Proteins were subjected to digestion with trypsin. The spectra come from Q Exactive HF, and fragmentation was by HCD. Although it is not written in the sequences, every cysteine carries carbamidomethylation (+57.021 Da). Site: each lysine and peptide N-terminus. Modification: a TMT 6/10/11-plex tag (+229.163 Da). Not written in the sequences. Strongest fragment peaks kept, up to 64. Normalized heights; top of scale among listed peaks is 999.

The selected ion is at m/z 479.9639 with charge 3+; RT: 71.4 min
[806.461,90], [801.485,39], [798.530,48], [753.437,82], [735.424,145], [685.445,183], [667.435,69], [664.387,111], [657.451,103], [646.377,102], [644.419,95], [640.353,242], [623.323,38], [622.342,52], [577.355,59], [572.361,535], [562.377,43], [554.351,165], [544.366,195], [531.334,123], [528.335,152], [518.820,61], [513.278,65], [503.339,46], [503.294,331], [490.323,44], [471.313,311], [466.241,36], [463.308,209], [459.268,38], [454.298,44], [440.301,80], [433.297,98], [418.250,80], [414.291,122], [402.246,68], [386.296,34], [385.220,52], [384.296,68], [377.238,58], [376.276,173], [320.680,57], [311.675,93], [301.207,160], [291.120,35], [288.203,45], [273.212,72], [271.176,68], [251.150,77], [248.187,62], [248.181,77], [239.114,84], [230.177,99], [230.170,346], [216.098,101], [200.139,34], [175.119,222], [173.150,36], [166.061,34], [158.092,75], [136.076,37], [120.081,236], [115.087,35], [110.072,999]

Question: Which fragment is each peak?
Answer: {"y1 +R": 175.119, "y2 +L": 288.203, "y3 +N": 402.246, "y4 +T": 503.294, "y5 +H": 640.353, "y5 2+": 320.680, "y6 +L": 753.437, "b1 +A": 301.207, "b2 +L": 414.291, "b3 +G": 471.313, "b4 +T": 572.361, "b5 +L": 685.445, "b6 +L": 798.530, "b8 2+ +HT": 518.820, "y1-NH3": 158.092, "y2-NH3": 271.176, "y3-NH3": 385.220, "y5-H2O": 622.342, "y5-NH3": 623.323, "y5-H2O 2+": 311.675, "y6-H2O": 735.424, "b4-H2O": 554.351, "b5-H2O": 667.435, "a1": 273.212, "a2": 386.296, "a4": 544.366, "a5": 657.451, "int TN": 216.098, "int HT": 239.114, "int LH": 251.150, "int LHTN": 466.241, "imm(H)": 110.072, "cleaved tag": 230.170}

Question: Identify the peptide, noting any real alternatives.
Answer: ALGTLLHTNLR
Conf.: very high, 99%
Competing matches: none

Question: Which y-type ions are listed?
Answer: y1, y2, y3, y4, y5 and y6.